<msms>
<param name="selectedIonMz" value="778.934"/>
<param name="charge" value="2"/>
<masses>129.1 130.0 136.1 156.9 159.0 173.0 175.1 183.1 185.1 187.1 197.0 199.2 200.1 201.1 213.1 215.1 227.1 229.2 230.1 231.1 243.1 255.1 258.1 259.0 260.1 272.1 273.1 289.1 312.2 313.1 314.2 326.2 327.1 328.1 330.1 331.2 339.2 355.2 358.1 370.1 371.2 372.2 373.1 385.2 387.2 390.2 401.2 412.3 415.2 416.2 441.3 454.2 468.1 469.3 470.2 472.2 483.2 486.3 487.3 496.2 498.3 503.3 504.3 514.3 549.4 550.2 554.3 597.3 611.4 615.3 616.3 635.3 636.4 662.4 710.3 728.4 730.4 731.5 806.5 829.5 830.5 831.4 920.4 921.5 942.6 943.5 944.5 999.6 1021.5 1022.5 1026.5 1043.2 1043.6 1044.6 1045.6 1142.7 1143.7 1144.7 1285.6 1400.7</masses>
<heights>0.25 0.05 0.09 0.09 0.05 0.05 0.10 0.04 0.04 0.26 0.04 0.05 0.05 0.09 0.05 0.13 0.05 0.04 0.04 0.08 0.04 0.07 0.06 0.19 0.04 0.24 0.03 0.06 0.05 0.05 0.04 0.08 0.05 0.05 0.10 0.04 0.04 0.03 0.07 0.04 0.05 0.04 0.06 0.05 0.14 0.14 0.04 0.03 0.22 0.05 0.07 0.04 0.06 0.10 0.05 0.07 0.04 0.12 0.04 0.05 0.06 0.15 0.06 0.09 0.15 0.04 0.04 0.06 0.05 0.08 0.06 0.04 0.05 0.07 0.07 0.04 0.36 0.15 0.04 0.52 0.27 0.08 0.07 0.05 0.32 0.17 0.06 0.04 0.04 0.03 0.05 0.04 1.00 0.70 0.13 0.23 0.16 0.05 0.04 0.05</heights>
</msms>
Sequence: GVDE(+14.02)VTIVNILTNR
Conf.: 0.90
Other contenders: none found
Mods: methylation on E4
Molecular formula: C67H117N19O23
Matched intensity: 58%
Cleavages seen: 11 of 13
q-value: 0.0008
Protein: Annexin A2 (ANXA2, P07355)
Location: 50-63
Organism: Homo sapiens
Precursor neutral mass: 1555.853 Da
Order not fixed by the main ion series: G1-V2, N9-I10
Peak labels: 1043.6 [y9], 1044.6 [y9 isotope], 829.5 [y7], 730.4 [y6], 942.6 [y8], 830.5 [y7 isotope], 129.1 [a2], 272.1 [b3], 1142.7 [y10], 415.2 [b4], 943.5 [y8 isotope], 1143.7 [y10 isotope], 503.3 [y4], 731.5 [y6 isotope], 387.2 [a4], 390.2 [y3], 486.3 [a5 or y4-17], 175.1 [y1], 514.3 [b5], 615.3 [b6], 710.3 [b7-18], 373.1 [y3-17], 289.1 [y2], 504.3 [y4 isotope], 597.3 [b6-18], 416.2 [b4 isotope], 496.2 [b5-18], 1400.7 [y12], 728.4 [b7]

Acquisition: The sample under study is from Homo sapiens. The proteins were cleaved with trypsin. The fragment scans are low resolution (about ±0.5 m/z).